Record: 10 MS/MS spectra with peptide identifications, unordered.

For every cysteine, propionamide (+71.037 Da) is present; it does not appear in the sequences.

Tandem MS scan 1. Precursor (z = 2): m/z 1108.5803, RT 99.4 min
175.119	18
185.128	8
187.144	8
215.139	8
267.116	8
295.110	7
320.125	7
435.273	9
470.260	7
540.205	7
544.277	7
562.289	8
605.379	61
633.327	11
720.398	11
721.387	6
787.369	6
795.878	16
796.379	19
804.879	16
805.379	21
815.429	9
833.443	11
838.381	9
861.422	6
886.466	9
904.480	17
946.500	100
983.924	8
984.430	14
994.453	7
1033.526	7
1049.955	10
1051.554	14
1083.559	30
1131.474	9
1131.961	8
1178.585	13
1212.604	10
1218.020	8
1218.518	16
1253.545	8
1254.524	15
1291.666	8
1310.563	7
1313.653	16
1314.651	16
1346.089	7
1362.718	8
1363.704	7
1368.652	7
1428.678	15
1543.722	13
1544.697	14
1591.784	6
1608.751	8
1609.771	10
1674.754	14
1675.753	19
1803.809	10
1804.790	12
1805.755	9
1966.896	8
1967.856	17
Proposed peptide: TLSNPLDLALALETTNSLCR
Posterior probability: 0.90
Explained intensity: 8%; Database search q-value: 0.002; Precursor neutral mass: 2215.146 Da
Annotation: {"175.119": "y1", "187.144": "a2", "215.139": "b2", "994.453": "y8", "1178.585": "y10", "1291.666": "y11", "1362.718": "y12"}

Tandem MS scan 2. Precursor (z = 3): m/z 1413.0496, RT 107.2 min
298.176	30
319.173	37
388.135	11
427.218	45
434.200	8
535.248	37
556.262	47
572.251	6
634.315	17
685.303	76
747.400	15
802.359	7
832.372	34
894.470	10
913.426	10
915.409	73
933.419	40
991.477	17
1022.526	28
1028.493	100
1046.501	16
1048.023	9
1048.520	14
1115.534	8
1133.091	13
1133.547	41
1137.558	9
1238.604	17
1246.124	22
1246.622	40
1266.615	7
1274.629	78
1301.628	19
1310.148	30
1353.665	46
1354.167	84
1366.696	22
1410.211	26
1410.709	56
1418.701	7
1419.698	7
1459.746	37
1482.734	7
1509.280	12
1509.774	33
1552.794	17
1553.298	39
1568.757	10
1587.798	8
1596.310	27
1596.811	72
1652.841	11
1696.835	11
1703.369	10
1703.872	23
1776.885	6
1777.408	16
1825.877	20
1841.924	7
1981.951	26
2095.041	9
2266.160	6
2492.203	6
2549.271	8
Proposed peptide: [Acetyl]-AALEEEFTLSSVVLSAGPEGLLGVEQSDKTDQFLVTDSGR
Posterior probability: 0.99
Explained intensity: 94%; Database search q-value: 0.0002; Precursor neutral mass: 4236.127 Da
Annotation: {"298.176": "b3", "319.173": "y3", "388.135": "EEE internal", "427.218": "b4", "434.200": "y4", "535.248": "y5", "556.262": "b5", "634.315": "y6", "685.303": "b6", "747.400": "y7", "832.372": "b7", "894.470": "y8", "913.426": "y16^2+", "915.409": "b8-18", "933.419": "b8", "991.477": "y18^2+", "1022.526": "y9", "1028.493": "b9-18", "1046.501": "b9", "1048.023": "y19^2+", "1048.520": "y19^2+ isotope", "1115.534": "b10-18", "1133.547": "b10", "1137.558": "y10", "1238.604": "y11", "1246.124": "y23^2+", "1246.622": "y23^2+ isotope", "1274.629": "y24^2+", "1301.628": "b12-18", "1310.148": "y25^2+", "1353.665": "y26^2+", "1354.167": "y26^2+ isotope", "1366.696": "y12", "1410.211": "y27^2+", "1410.709": "y27^2+ isotope", "1418.701": "b13", "1419.698": "b13 isotope", "1459.746": "y28^2+", "1509.280": "y29^2+", "1509.774": "y29^2+ isotope", "1552.794": "y30^2+", "1553.298": "y30^2+ isotope", "1568.757": "y14", "1587.798": "y31-17^2+", "1596.310": "y31^2+", "1596.811": "y31^2+ isotope", "1652.841": "y32^2+", "1703.369": "y33^2+", "1703.872": "y33^2+ isotope", "1825.877": "y16", "1981.951": "y18", "2095.041": "y19"}

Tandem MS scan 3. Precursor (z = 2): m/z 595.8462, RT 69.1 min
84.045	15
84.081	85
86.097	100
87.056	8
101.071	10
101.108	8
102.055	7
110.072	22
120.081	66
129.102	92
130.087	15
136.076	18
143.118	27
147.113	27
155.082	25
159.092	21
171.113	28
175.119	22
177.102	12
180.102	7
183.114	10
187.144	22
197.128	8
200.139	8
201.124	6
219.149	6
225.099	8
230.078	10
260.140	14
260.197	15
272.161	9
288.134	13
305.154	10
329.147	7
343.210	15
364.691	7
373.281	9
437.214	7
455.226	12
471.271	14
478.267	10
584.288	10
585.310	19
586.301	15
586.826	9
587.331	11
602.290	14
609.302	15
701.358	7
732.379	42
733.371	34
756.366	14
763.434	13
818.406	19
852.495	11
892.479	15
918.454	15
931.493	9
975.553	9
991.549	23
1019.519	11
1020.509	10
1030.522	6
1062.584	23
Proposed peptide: KPM[Oxidation]TTKDLLK
Posterior probability: 0.90
Explained intensity: 35%; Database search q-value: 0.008; Precursor neutral mass: 1189.678 Da
Annotation: {"84.081": "imm. K-17", "86.097": "imm. L/I", "101.108": "a1", "129.102": "y1-18", "130.087": "y1-17", "147.113": "y1", "260.197": "y2", "373.281": "y3", "587.331": "parent-17^2+", "818.406": "b7", "931.493": "b8", "1062.584": "y9"}

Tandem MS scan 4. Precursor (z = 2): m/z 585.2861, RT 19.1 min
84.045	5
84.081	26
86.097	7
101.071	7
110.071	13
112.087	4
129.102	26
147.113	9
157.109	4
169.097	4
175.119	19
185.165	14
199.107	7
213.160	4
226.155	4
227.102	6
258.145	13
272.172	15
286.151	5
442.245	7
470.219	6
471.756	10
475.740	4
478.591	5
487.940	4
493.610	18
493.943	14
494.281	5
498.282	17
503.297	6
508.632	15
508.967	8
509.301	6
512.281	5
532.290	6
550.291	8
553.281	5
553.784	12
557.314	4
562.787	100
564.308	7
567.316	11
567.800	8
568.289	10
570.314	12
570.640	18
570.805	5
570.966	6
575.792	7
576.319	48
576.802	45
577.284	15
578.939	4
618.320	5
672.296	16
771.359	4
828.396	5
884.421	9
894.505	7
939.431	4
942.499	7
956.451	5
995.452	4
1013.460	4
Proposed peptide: REPSSDVHSR
Posterior probability: 0.90
Explained intensity: 14%; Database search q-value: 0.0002; Precursor neutral mass: 1168.558 Da
Annotation: {"84.045": "imm. E-18", "110.071": "imm. H", "112.087": "imm. R-17", "157.109": "y1-18", "175.119": "y1", "286.151": "b2", "498.282": "y4", "672.296": "b6", "771.359": "b7", "884.421": "y8", "995.452": "b9", "1013.460": "y9"}

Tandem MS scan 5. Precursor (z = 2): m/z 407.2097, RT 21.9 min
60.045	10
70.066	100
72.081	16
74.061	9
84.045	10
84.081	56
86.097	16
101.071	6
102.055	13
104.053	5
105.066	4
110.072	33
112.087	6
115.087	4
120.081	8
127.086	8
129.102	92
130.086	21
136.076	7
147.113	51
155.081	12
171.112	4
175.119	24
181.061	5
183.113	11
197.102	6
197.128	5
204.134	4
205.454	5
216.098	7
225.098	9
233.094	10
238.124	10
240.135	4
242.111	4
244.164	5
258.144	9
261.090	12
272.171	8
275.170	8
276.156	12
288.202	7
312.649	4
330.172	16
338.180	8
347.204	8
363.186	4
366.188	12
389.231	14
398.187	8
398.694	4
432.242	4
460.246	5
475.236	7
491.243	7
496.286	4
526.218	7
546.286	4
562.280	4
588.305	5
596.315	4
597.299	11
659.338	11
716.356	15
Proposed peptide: PGPATDAGK
Posterior probability: 0.99
Explained intensity: 52%; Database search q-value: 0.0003; Precursor neutral mass: 812.405 Da
Annotation: {"70.066": "imm. P", "74.061": "imm. T", "84.081": "imm. K-17", "127.086": "a2", "129.102": "y1-18", "130.086": "y1-17", "147.113": "y1", "155.081": "b2", "204.134": "y2", "258.144": "y3-17", "275.170": "y3", "330.172": "y7^2+", "398.694": "parent-17^2+", "491.243": "y5", "562.280": "y6", "659.338": "y7", "716.356": "y8"}

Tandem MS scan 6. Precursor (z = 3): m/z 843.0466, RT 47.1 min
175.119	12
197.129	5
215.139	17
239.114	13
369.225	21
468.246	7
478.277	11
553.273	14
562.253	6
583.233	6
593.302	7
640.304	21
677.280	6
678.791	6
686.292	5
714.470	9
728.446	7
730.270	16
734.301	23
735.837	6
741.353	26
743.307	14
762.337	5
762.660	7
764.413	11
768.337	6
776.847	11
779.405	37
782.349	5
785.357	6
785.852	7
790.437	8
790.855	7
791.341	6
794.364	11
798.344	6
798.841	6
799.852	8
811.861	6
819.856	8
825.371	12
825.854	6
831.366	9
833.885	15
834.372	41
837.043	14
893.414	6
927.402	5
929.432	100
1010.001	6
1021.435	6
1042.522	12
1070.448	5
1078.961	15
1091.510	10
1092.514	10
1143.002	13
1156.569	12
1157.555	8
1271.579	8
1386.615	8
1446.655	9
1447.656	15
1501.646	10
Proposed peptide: EIKDSTSQHDDDNISTTSGFSSR
Posterior probability: 0.99
Explained intensity: 58%; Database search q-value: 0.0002; Precursor neutral mass: 2526.118 Da
Annotation: {"175.119": "y1", "215.139": "a2", "468.246": "b4-18", "553.273": "y5", "562.253": "b10-18^2+", "640.304": "y6", "677.280": "b12-18^2+", "686.292": "b12^2+", "734.301": "b13-18^2+", "741.353": "y7", "743.307": "b13^2+", "762.337": "y21^3+", "790.855": "b14-18^2+", "791.341": "b14-17^2+", "799.852": "b14^2+", "819.856": "y15^2+", "825.371": "y8-17", "834.372": "b15-18^2+", "837.043": "parent-18^3+", "927.402": "y17^2+", "929.432": "y9", "1021.435": "y19^2+", "1042.522": "y10", "1070.448": "y20-17^2+", "1078.961": "y20^2+", "1143.002": "y21^2+", "1156.569": "y11", "1271.579": "y12", "1386.615": "y13", "1501.646": "y14"}

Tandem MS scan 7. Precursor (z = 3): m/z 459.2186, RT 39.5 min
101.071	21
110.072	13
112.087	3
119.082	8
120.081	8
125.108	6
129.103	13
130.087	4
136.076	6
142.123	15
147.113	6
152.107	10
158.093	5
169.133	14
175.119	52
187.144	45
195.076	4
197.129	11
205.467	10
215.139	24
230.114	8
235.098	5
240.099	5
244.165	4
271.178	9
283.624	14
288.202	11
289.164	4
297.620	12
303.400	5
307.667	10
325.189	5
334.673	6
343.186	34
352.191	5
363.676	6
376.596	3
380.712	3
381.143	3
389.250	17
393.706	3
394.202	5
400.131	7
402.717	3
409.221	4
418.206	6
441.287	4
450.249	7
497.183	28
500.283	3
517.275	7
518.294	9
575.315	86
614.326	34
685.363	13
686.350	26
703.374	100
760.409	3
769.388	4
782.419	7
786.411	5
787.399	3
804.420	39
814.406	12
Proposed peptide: HM[Oxidation]DPPPAPVQDR
Posterior probability: 0.99
Explained intensity: 30%; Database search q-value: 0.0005; Precursor neutral mass: 1374.634 Da
Annotation: {"101.071": "imm. Q", "110.072": "imm. H", "112.087": "imm. R-17", "158.093": "y1-17", "175.119": "y1", "297.620": "b5^2+", "307.667": "y5^2+", "325.189": "PVQ internal", "334.673": "y6-17^2+", "343.186": "y6^2+", "400.131": "b3", "418.206": "y3", "497.183": "b4", "517.275": "y4", "614.326": "y5", "685.363": "y6", "782.419": "y7"}

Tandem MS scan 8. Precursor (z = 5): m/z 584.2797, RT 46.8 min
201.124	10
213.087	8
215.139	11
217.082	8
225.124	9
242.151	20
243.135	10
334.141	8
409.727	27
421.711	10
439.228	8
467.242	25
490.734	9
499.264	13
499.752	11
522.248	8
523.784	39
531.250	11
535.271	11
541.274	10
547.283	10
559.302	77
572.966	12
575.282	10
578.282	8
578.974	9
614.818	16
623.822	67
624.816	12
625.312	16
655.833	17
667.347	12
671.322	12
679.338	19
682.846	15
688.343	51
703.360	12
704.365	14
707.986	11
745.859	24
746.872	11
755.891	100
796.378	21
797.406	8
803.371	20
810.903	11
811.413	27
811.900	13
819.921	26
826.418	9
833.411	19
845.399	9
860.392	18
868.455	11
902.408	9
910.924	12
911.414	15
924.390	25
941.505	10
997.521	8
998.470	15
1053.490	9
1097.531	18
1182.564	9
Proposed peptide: ASNGNARPETVTNDDEEALDEETKRR
Posterior probability: 0.90
Explained intensity: 42%; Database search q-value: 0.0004; Precursor neutral mass: 2916.362 Da
Annotation: {"201.124": "TV internal", "409.727": "y6^2+", "467.242": "y7^2+", "490.734": "b10-18^2+", "523.784": "y8^2+", "559.302": "y9^2+", "614.818": "y10-18^2+", "623.822": "y10^2+", "671.322": "b7", "679.338": "y11-18^2+", "688.343": "y11^2+", "745.859": "y12^2+", "803.371": "y13^2+", "860.392": "y14^2+", "902.408": "y15-17^2+", "910.924": "y15^2+", "998.470": "b10", "1097.531": "b11"}

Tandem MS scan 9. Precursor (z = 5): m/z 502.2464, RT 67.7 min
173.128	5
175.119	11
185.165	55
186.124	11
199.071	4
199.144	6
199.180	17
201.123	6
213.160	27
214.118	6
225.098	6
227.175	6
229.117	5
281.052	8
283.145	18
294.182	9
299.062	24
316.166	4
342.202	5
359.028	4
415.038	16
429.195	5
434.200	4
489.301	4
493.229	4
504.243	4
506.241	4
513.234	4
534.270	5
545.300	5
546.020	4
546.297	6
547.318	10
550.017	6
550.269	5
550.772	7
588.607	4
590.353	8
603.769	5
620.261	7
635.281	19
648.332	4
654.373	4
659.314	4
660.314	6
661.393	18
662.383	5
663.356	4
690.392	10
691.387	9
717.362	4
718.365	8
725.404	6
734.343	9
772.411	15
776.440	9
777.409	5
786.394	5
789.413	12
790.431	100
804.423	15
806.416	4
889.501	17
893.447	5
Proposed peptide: FYSHM[Oxidation]VRPGDLTGHSDFHLFK
Posterior probability: 0.90
Explained intensity: 9%; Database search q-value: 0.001; Precursor neutral mass: 2506.196 Da
Annotation: {"283.145": "a2", "294.182": "y2", "493.229": "b13^3+", "603.769": "b10^2+", "660.314": "b11^2+", "691.387": "y5", "806.416": "y6", "893.447": "y7"}

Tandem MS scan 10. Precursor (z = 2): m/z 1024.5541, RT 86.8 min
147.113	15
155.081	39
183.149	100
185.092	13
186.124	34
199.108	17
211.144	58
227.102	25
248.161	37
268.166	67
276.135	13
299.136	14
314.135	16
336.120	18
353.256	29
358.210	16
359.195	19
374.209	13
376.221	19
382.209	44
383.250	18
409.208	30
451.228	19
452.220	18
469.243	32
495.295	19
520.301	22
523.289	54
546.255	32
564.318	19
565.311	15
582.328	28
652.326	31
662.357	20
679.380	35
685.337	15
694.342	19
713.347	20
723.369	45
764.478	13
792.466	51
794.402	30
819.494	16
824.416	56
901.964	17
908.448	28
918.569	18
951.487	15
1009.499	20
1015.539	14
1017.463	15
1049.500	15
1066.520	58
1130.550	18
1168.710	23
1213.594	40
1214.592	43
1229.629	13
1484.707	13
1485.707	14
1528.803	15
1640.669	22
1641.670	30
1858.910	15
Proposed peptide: STSESFIQHIVSLVHHVK
Posterior probability: 0.90
Explained intensity: 15%; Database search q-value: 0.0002; Precursor neutral mass: 2047.094 Da
Annotation: {"147.113": "y1", "520.301": "y4", "819.494": "y7", "824.416": "b15-18^2+", "901.964": "b16^2+", "918.569": "y8", "951.487": "b17^2+", "1015.539": "parent-18^2+", "1017.463": "b9", "1130.550": "b10", "1168.710": "y10", "1229.629": "b11", "1528.803": "b14"}

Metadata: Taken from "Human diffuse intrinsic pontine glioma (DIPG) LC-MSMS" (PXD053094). This one is from Homo sapiens. The study examines how H3.3K27M oncohistones drive CREB5/ID1 expression to sustain stem-like states in diffuse intrinsic pontine glioma cells, and how CREB5 cooperates with BRG1. Flag-tag immunoprecipitation coupled with mass spectrometry was used to identify interaction partners of a Flag-tagged bait, compared with an empty-vector control. Conditions of this sample: material: anti-Flag immunoprecipitate from whole-cell lysate; extract: Flag affinity pull-down, SDS-PAGE gel bands. The sample was digested using trypsin. Instrument: Q Exactive HF, HCD.